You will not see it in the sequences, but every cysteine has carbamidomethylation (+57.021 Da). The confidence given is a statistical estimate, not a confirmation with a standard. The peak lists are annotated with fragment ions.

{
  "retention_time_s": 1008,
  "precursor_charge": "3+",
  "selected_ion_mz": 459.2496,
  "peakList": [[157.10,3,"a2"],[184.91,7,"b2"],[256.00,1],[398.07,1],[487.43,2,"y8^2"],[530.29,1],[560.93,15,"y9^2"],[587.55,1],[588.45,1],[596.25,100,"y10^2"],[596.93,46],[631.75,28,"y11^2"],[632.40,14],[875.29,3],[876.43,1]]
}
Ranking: {"LAAFRQEQDVAK": "90%"}
PTMs: none
Elemental formula: C60H98N18O19
Theoretical neutral mass: 1374.7256 Da
Bond coverage: 4 of 11
Protein's organism: Trichococcus patagoniensis
Observed mass: 1374.727 Da
Order taken from the database: R5-K12

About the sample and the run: The sample was obtained from Trichococcus patagoniensis. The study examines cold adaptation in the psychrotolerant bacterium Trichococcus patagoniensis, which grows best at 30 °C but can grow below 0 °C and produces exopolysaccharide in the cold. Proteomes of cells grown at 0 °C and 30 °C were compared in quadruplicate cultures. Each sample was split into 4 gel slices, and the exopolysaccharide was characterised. Sample details: strain: DSM 18806T; material: cells; treatment: growth at 0 °C; extract: French press lysate, in-gel tryptic digest; fraction: gel slice b. The enzyme used for digestion was trypsin. The instrument was LTQ Orbitrap, and the fragmentation method was CID. Fragments were measured at unit resolution, so match them within 0.5 m/z.